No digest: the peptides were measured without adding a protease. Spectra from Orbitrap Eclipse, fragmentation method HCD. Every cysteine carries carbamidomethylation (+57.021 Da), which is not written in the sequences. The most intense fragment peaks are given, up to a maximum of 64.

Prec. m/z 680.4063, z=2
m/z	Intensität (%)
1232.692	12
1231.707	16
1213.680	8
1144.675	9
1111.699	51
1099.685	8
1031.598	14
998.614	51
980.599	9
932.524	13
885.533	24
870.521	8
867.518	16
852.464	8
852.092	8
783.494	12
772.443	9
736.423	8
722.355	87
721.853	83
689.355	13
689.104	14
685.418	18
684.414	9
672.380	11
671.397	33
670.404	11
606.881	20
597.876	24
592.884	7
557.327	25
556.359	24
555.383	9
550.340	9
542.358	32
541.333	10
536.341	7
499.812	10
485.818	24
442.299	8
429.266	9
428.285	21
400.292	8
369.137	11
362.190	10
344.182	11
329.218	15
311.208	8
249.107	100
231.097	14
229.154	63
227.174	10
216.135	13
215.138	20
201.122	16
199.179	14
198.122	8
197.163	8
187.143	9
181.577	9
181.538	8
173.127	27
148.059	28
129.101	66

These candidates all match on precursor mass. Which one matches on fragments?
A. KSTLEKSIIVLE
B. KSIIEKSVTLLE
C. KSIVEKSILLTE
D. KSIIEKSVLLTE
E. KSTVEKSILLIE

KSIVEKSILLTE, labeled C. How many b and y ions does each candidate match? 7 for A, 11 for B, 19 for C, 15 for D and 7 for E.

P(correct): 99%
Annotation: 148.059 y1, 173.127 int(SI-CO), 187.143 int(LT-CO), 198.122 b2-H2O, 199.179 int(IL-CO), 201.122 int(SI), 215.138 int(LT), 216.135 b2, 227.174 int(IL), 231.097 y2-H2O, 249.107 y2, 311.208 b3-H2O, 329.218 b3, 344.182 y3-H2O, 362.190 y3, 400.292 a4, 428.285 b4, 442.299 int(KSIL), 499.812 b9++, 556.359 b10++, 557.327 b5, 597.876 b11-H2O++, 606.881 b11++, 671.397 precursor-H2O++, 685.418 b6, 772.443 b7, 867.518 b8-H2O, 885.533 b8, 932.524 y8, 980.599 b9-H2O, 998.614 b9, 1031.598 y9, 1111.699 b10, 1144.675 y10, 1213.680 y11-H2O, 1231.707 y11